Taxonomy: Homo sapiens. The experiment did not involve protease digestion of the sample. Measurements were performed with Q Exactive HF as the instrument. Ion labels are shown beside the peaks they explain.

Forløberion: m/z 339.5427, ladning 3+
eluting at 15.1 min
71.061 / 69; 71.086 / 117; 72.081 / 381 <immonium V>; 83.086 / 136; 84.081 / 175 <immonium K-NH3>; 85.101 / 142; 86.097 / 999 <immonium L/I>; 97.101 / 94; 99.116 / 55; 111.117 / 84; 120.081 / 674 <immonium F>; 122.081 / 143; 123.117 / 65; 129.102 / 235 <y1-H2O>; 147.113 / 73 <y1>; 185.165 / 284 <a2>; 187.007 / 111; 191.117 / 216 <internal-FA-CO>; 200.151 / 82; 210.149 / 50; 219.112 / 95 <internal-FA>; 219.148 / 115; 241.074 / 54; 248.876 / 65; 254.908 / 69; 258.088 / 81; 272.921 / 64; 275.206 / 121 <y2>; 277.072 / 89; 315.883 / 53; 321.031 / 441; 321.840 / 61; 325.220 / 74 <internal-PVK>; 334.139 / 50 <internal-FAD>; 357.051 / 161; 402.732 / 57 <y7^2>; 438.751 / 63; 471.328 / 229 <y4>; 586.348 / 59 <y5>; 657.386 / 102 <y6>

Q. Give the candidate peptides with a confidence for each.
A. IVFADPVKK
Match confidence: 99%

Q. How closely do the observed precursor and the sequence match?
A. The calculated m/z equals 339.5428; accordingly, the error equals -0.3 ppm.

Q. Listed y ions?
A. y1, y2, y4, y5, y6 and y7.

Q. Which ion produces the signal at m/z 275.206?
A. That peak, m/z 275.206, is y2: the last 2 residues (KK), charge 1+.

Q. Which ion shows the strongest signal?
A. m/z: 86.097 | Ion: immonium L/I | Description: the immonium ion of leucine or isoleucine